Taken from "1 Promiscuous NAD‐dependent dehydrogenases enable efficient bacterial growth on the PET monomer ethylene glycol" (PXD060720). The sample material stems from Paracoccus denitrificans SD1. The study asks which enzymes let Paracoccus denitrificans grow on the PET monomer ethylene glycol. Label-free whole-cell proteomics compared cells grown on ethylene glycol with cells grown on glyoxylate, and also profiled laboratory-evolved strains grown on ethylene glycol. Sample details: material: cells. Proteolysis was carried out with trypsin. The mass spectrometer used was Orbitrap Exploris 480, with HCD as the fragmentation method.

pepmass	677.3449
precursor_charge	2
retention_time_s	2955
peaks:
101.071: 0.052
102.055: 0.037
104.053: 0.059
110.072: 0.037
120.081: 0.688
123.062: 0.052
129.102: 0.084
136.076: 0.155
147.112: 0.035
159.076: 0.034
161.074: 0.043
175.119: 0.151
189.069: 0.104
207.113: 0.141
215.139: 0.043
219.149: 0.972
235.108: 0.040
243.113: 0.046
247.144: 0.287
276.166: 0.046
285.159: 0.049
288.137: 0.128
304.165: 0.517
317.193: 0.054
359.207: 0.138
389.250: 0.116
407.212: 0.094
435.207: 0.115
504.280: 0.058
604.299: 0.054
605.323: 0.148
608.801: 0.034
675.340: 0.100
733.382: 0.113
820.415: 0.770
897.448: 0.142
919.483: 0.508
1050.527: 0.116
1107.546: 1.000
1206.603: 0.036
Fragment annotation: 175.119 y1 +R; 276.166 y2 +T; 389.250 y3 +L; 504.280 y4 +D; 605.323 y5 +T; 733.382 y6 +Q; 820.415 y7 +S; 919.483 y8 +V; 1050.527 y9 +M; 1107.546 y10 +G; 1206.603 y11 +V; 247.144 b2 +FV; 304.165 b3 +G; 435.207 b4 +M; 219.149 a2; 407.212 a4; 161.074 internal-GM-CO; 189.069 internal-GM; 215.139 internal-LT; 288.137 internal-VGM; 101.071 immonium Q; 104.053 immonium M; 120.081 immonium F
Leading candidate: FVGMVSQTDLTR (99%)
PTMs: none | Theoretical neutral mass: 1352.6758 Da | Intensity explained: 83% | Backbone bonds with an ion: 11 of 11 | Protein match: Cyclic nucleotide-binding protein (Pden_4553, A1BAS2) | Protein positions: 245-256 | Protein's organism: Paracoccus denitrificans